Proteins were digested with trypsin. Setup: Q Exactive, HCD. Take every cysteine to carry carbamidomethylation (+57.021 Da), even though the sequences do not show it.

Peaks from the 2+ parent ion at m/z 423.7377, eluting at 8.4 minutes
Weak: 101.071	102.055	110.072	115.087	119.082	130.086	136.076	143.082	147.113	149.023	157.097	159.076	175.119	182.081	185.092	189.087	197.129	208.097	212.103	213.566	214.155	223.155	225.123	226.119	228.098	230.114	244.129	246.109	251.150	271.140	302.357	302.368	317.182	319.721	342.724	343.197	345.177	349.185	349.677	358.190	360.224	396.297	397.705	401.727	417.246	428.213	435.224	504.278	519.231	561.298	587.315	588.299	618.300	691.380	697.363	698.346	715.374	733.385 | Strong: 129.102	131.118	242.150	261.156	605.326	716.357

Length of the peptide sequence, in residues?
Peptide length = 8 residues.

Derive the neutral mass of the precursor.
845.461 Da, the result of (m/z minus 1.00728) times 2.

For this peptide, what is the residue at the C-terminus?
Lysine, written K.

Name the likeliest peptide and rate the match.
  LQTSGVNK (firm, 99%)

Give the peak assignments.
imm. Q (101.071), y_1-H2O (129.102), y_1-NH3 (130.086), y_1 (147.113), int. GV (157.097), int. TS (189.087), int. QT-H2O (212.103), a_2 (214.155), b_2-NH3 (225.123), int. TSG-H2O (228.098), int. QT (230.114), b_2 (242.150), y_2-NH3 (244.129), int. TSG (246.109), y_2 (261.156), int. GVN (271.140), b_3 (343.197), int. TSGV (345.177), y_7-H2O²⁺ (358.190), y_3 (360.224), y_4 (417.246), y_5 (504.278), y_6-H2O (587.315), y_6-NH3 (588.299), y_6 (605.326), y_7-H2O (715.374), y_7-NH3 (716.357), y_7 (733.385)

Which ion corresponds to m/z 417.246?
The peak at m/z 417.246 is the ion y_4, which here means the last 4 residues (GVNK), charge 1+.

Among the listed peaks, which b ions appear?
b2 and b3.

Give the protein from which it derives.
S49 family peptidase (sppA, A0A378K8U2), residues 193 to 200 (other genes whose proteins hold it: 5).